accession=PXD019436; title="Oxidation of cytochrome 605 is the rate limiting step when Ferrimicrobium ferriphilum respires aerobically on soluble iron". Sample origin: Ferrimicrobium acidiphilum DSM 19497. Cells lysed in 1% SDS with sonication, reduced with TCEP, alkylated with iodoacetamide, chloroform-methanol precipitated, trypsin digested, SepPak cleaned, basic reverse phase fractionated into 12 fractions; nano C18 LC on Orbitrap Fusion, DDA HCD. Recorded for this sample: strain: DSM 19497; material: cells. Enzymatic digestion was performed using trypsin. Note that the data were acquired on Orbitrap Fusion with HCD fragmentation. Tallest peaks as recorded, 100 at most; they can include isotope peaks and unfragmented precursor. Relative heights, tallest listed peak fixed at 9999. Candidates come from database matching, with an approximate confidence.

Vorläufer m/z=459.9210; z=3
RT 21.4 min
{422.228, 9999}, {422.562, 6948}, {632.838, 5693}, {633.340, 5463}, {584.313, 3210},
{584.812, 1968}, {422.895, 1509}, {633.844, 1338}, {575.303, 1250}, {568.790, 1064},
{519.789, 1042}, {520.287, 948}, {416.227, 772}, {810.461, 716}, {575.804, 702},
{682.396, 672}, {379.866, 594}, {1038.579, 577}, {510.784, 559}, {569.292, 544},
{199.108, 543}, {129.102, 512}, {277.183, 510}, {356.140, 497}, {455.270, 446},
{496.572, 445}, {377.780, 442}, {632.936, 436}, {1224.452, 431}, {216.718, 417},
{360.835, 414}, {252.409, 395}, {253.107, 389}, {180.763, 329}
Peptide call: LPEEVQEHLRK
ID confidence: 0.99
Mods: none | Formula: C60H100N18O19 | Precursor mass error: -0.0 ppm | Intensity explained: 85% | Protein's organism: Ferrimicrobium acidiphilum | Measured neutral mass: 1376.741 Da | Residues the ladder does not order: H8-K11
Fragment assignments: 277.18 y4^2 | 682.40 y5 | 810.46 y6 | 455.27 y7^2 | 1038.58 y8 | 519.79 y8^2 | 584.31 y9^2 | 632.84 y10^2 | 422.23 y10^3 | 129.10 y1-H2O | 510.78 y8-H2O^2 | 575.30 y9-H2O^2 | 422.56 y10^3 isotope | 422.90 y10^3 2nd isotope | 520.29 y8^2 isotope | 575.80 y9-H2O^2 isotope | 584.81 y9^2 isotope | 633.34 y10^2 isotope | 633.84 y10^2 2nd isotope